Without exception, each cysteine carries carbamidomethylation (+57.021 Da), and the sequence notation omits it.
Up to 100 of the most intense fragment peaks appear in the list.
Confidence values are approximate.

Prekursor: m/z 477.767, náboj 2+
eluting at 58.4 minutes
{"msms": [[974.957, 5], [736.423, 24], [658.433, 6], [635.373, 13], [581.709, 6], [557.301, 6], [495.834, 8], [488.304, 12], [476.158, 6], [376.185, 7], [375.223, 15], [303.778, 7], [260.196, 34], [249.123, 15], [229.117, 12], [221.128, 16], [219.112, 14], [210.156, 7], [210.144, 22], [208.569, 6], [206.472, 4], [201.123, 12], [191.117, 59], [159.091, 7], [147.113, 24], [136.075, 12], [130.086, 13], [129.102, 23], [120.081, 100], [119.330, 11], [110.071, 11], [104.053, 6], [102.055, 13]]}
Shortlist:
1. AFTFIDLK (prob. 99%)
Calculated mass: 953.5222 Da
Intensity explained: 73%
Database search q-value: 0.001
From protein: receptor protein-tyrosine kinase (LOC116304425, A0A6P8IS75)
Observed mass: 953.519 Da
Order taken from the database: A1-F2
What each peak is:
- 120.081: F immonium
- 129.102: y1-H2O
- 130.086: y1-NH3
- 147.113: y1
- 191.117: a2
- 201.123: int. ID-CO
- 219.112: b2
- 221.128: int. FT-CO
- 229.117: int. ID
- 249.123: int. FT
- 260.196: y2
- 375.223: y3
- 376.185: int. FID
- 488.304: y4
- 635.373: y5
- 736.423: y6

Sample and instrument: The sample comes from Actinia fragacea. Proteolysis was carried out with trypsin. Note that the data were acquired on Q Exactive HF with HCD fragmentation.